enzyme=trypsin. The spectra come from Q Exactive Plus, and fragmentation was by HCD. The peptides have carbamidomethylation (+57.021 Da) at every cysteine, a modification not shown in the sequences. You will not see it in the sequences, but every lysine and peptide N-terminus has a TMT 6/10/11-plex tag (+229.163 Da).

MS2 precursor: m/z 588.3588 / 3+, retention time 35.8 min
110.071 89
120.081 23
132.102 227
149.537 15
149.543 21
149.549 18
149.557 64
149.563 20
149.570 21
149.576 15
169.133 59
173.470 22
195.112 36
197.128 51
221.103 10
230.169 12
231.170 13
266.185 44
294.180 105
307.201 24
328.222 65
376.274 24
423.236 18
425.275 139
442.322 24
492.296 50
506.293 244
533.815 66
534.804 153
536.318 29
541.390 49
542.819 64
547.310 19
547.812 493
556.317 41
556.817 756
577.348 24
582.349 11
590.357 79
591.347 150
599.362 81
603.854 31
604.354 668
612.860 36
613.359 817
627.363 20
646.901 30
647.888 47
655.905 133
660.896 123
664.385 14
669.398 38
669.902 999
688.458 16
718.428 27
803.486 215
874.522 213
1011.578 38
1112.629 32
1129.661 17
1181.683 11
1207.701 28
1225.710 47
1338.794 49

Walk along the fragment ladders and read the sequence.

Precursor: m/z 588.3588; charge: 3+; neutral mass: 1762.055 Da.

y ions read from the C-terminal end; the starting point is water plus a proton (19.018):
y1 132.102: +113.084 = L/I
y2 231.170: +99.068 = V
y3 328.222: +97.052 = P
y4 425.275: +97.053 = P
Whole peptide (MH+) minus the last y ion: 1337.79 = a gap that this step does not resolve

The b-ion series, read from the N-terminus, with a start of 1.007 (one proton):
b2 442.322: +441.315 = a mass that would fit L/I + V, after taking off the terminal +229.16
b3 541.390: +99.068 = V
b4 688.458: +147.068 = F
b5 803.486: +115.028 = D
b6 874.522: +71.036 = A
b7 1011.578: +137.056 = H
b8 1112.629: +101.051 = T
b9 1225.710: +113.081 = L/I
b10 1338.794: +113.084 = L/I

The steps fix (441.315 Da)VFDAHTLLPPVL, where a mass stands for residues that they leave open. Leu and Ile weigh the same, so both are written L.

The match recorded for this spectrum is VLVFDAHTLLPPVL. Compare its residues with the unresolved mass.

441.315 = [TMT6plex]-VL (calculated 441.315)
The whole peptide comes to 1762.060 Da, against 1762.055 measured.

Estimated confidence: near certain
Fragment matches: 669.902 b10++, 613.359 b9++, 556.817 b8++, 604.354 b9-H2O++, 547.812 b8-H2O++, 506.293 b7++, 132.102 y1+, 803.486 b5+, 874.522 b6+, 425.275 y4+, 660.896 b10-H2O++, 294.180 int(PPV), 110.071 H immonium, 328.222 y3+, 169.133 int(PV-CO), 197.128 int(PV), 1338.794 b10+, 541.390 b3+, 1225.710 b9+, 1011.578 b7+, 195.112 int(PP), 1112.629 b8+, 1207.701 b9-H2O+, 718.428 b11++, 442.322 b2+, 120.081 F immonium, 423.236 int(AHTL), 688.458 b4+, 231.170 y2+, 230.169 cleaved tag